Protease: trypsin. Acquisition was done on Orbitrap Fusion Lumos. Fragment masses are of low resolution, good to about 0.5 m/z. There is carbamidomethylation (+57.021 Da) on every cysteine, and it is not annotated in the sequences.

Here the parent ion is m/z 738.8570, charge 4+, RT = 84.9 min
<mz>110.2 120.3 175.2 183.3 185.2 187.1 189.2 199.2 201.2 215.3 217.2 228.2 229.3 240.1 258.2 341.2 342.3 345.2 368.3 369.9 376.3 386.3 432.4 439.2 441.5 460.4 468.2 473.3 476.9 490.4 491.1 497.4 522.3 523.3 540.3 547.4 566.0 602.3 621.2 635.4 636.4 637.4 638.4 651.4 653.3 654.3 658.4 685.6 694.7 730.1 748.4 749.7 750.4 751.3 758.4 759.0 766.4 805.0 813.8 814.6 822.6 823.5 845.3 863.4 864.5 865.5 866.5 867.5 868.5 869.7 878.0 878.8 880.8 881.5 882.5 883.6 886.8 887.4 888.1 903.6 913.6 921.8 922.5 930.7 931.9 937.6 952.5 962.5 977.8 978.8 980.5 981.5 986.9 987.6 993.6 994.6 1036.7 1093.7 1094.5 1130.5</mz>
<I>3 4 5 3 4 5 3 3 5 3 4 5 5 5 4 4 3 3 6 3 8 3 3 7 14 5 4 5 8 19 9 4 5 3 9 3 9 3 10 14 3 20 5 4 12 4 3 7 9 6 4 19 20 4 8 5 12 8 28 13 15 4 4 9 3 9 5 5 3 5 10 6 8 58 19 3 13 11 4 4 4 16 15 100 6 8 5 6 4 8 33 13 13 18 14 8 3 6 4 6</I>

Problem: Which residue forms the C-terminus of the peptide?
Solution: Arginine, written R.

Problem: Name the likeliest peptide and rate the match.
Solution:
  ETHATLLDVLSEQQEQHQDLFNSNR (99%)

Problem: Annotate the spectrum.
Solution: 175.2 -> y1, 368.3 -> b3, 376.3 -> y3, 439.2 -> b4, 441.5 -> b8^2+, 473.3 -> y4-NH3, 490.4 -> y4, 491.1 -> b9^2+, 540.3 -> b5, 566.0 -> y9^2+, 635.4 -> b6-H2O, 636.4 -> b6-H2O M+1, 637.4 -> y5, 638.4 -> y5 M+1, 653.3 -> b6, 654.3 -> b6 M+1, 748.4 -> b7-H2O, 750.4 -> y6, 751.3 -> y6 M+1, 758.4 -> y12^2+, 766.4 -> b7, 822.6 -> y13^2+, 863.4 -> b8-H2O, 864.5 -> b8-H2O M+1, 865.5 -> y7, 866.5 -> y7 M+1, 878.0 -> y14-H2O^2+, 881.5 -> b8, 882.5 -> b8 M+1, 886.8 -> y14^2+, 930.7 -> y15^2+, 962.5 -> b9-H2O, 980.5 -> b9 or b17^2+, 986.9 -> y16^2+, 993.6 -> y8, 994.6 -> y8 M+1, 1130.5 -> y9

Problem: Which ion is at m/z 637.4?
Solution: Ion: y5. m/z: 637.4. Corresponds to the last 5 residues (FNSNR), charge 1+.

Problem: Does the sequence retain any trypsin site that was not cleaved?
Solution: There are none.

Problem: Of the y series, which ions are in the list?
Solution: y1, y3, y4, y5, y6, y7, y8, y9, y12, y13, y14, y15 and y16.

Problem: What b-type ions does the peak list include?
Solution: b3, b4, b5, b6, b7, b8 and b9.